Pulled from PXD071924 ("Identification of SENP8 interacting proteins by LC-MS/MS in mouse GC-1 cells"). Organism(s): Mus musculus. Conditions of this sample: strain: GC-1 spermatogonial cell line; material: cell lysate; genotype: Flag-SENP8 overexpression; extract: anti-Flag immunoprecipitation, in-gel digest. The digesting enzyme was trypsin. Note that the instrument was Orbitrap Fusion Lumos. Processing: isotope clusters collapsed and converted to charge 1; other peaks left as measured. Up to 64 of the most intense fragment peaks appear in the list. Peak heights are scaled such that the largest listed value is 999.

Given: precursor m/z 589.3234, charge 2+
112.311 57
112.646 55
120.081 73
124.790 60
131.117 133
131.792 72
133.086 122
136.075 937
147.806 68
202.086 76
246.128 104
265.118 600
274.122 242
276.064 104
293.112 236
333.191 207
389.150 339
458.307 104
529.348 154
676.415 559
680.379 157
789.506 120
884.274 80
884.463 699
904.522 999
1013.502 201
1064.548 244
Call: LC[Carbamidomethyl]DIFAVLAR - confident
Molecular formula: C53H88N14O14S
Theoretical neutral mass: 1176.6325 Da
Precursor error: -0.2 ppm
Intensity explained: 45%
Cleavages seen: 6 of 9
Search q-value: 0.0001
From protein: Ran-binding protein 6 (Ranbp6, Q8BIV3)
Peaks accounted for:
112.311 57 ?
112.646 55 ?
120.081 73 immonium F
124.790 60 ?
131.117 133 ?
131.792 72 ?
133.086 122 ?
136.075 937 ?
147.806 68 ?
202.086 76 ?
246.128 104 a_2
265.118 600 ?
274.122 242 b_2
276.064 104 internal C[Carbamidomethyl]D
293.112 236 ?
333.191 207 ?
389.150 339 b_3
458.307 104 y_4
529.348 154 y_5
676.415 559 y_6
680.379 157 ?
789.506 120 y_7
884.274 80 ?
884.463 699 ?
904.522 999 y_8
1013.502 201 ?
1064.548 244 y_9